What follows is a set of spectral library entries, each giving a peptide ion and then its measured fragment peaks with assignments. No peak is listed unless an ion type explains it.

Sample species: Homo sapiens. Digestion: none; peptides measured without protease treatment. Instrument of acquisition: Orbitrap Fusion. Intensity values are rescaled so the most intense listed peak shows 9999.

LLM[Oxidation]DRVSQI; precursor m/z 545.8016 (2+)
84.044		238 Q-NH3 immonium
86.097		1915 L/I immonium
101.071		238 Q immonium
132.102		139 y1
199.181		659 a2
227.176		247 b2
242.150		126 y2-H2O
602.361		101 y5
645.339		155 b5
717.386		413 y6
744.407		187 b6
800.425		732 y7-CH4SO
813.427		128 b7-H2O
831.438		445 b7
846.410		186 y7-H2O
847.400		302 y7-NH3
864.424		1305 y7
895.497		105 b8-CH4SO
913.509		219 y8-CH4SO
941.490		273 b8-H2O
959.497		1118 b8
960.488		184 y8-NH3
977.508		248 y8
1090.594		9999 p
Assignment confidence: 99%

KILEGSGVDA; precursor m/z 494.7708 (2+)
84.081		2922 K-NH3 immonium
86.096		1769 L/I immonium
88.039		716 D immonium
90.054		1307 y1
102.055		351 E immonium
129.102		2370 internal-GV-CO
145.060		503 internal-GS
157.097		317 internal-GV
187.071		1175 y2-H2O
205.082		5063 y2
243.133		323 internal-LE
274.103		309 internal-EGS
355.271		1214 b3
484.314		1175 b4
485.764		1382 p-H2O++
505.225		425 y6
628.366		934 b6
634.269		1126 y7
685.388		2097 b7
747.359		556 y8
756.464		659 a8
784.456		9999 b8
899.484		9101 b9
Assignment confidence: 99%

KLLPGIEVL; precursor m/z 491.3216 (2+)
84.044		369 E-H2O immonium
84.081		1590 K-NH3 immonium
86.096		3415 L/I immonium
101.107		145 a1
102.055		728 E immonium
132.102		2893 y1
143.118		203 internal-GI-CO
155.082		999 internal-PG
171.113		184 internal-GI
201.124		229 internal-EV-CO
224.176		151 b2-H2O
229.118		154 internal-EV
231.171		1365 y2
242.187		227 b2
243.134		125 internal-IE
268.166		1103 internal-LPG
300.156		148 internal-GIE
327.276		271 a3
337.260		781 b3-H2O
338.245		262 b3-NH3
342.203		238 y3-H2O
355.271		3444 b3
360.213		423 y3
381.250		182 internal-LLPG
397.209		2568 internal-PGIE
481.350		114 a5
496.277		951 internal-PGIEV
509.345		1017 b5
594.434		265 a6
604.419		225 b6-H2O
609.362		298 y6-H2O
622.429		2370 b6
627.372		5082 y6
723.477		402 a7
733.462		524 b7-H2O
740.456		288 y7
751.471		9999 b7
822.544		696 a8
832.530		211 b8-H2O
850.540		8935 b8
981.637		2201 p
Assignment confidence: 99%